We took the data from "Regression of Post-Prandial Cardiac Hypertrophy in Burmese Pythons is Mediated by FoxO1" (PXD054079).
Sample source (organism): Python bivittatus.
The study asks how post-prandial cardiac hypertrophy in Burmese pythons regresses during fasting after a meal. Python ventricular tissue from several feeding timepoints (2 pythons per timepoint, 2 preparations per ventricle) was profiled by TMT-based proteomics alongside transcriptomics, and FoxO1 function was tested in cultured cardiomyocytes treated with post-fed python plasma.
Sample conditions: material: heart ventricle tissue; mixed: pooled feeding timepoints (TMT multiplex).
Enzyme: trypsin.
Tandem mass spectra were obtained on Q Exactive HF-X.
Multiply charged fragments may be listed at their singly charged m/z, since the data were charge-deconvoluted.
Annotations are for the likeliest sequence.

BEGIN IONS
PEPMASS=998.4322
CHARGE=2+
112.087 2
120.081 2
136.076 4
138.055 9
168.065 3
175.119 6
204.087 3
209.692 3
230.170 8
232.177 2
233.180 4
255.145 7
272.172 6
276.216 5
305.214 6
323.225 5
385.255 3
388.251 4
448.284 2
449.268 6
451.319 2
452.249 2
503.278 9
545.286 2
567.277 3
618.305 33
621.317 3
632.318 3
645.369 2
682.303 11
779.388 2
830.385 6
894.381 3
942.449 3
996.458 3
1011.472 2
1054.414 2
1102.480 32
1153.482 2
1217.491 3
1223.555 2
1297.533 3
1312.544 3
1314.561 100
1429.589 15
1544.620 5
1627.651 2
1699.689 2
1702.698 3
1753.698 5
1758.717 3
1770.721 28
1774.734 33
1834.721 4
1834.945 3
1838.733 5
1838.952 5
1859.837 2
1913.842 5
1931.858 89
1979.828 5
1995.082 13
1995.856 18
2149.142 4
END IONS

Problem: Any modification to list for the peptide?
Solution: Yes. The peptide carries the following: a TMTpro tag on the N-terminus, oxidation on M1, carbamidomethylation on C6 and carbamidomethylation on C10.

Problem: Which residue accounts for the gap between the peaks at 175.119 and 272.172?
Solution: Between the peaks lies a gap of 97.053, matching proline (P), for which the residue mass is 97.053.

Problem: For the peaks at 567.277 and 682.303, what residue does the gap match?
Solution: The spacing comes out at 115.026. That corresponds to aspartate (D), residue mass 115.027.

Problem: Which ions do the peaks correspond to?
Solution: 175.119 -> y1 | 272.172 -> y2 | 385.255 -> y3 | 545.286 -> y4 | 632.318 -> y5 | 779.388 -> y6 | 942.449 -> y7 | 1102.480 -> y8 | 1314.561 -> y10 | 1429.589 -> y11 | 1544.620 -> y12 | 452.249 -> b1 | 567.277 -> b2 | 682.303 -> b3 | 894.381 -> b5 | 1054.414 -> b6 | 255.145 -> y2-NH3 | 1297.533 -> y10-NH3 | 503.278 -> b2-CH4SO | 618.305 -> b3-CH4SO | 830.385 -> b5-CH4SO | 1153.482 -> b7-CH4SO | 1995.856 -> prec | 112.087 -> Imm-R-NH3 | 120.081 -> Imm-F | 136.076 -> Imm-Y | 305.214 -> whole tag

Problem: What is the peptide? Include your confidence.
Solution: [+304.2071]-M[+15.9949]DDPDC[+57.0215]YFSC[+57.0215]LPR
Estimated confidence: near certain

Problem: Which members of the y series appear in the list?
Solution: y1, y2, y3, y4, y5, y6, y7, y8, y10, y11 and y12.

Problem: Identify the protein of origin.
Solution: Kynurenine--oxoglutarate transaminase 3 (KYAT3, A0A9F2KUG3), residues 332 to 344.